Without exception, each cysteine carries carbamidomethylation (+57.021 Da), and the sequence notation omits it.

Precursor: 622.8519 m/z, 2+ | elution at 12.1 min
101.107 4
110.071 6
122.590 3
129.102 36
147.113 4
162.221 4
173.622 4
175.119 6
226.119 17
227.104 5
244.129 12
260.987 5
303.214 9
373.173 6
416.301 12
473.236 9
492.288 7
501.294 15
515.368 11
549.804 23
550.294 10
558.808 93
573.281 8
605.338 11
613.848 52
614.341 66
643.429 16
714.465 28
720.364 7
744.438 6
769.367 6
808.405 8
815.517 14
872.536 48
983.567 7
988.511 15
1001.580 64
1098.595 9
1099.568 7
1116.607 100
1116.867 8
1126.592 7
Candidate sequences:
  KDEGTAQVIRK (confidence 99%)
Modifications: none
Monoisotopic mass: 1243.6884 Da
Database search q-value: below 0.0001
From protein: Rhoptry neck protein RON3 (RON3, S8EX30)
Species: Toxoplasma gondii
Measured neutral mass: 1243.689 Da
Fragment annotation:
101.11 a(1)
129.10 y(1)-H2O
147.11 y(1)
226.12 b(2)-H2O
227.10 b(2)-NH3
244.13 b(2)
303.21 y(2)
373.17 b(3)
416.30 y(3)
492.29 y(9)-H2O++
501.29 y(9)++
515.37 y(4)
549.80 b(10)++
550.29 y(10)-NH3++
558.81 y(10)++
613.85 precursor-H2O++
614.34 precursor-NH3++
643.43 y(5)
714.47 y(6)
815.52 y(7)
872.54 y(8)
983.57 y(9)-H2O
1001.58 y(9)
1098.60 b(10)
1116.61 y(10)

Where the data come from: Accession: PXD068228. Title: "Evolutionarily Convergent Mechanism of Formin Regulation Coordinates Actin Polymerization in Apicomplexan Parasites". The analysed material came from Toxoplasma gondii ME49. Conditions of this sample: strain: ME49; extract: in-gel tryptic digest. Protein cleavage by trypsin. The peptides were measured on Orbitrap Eclipse.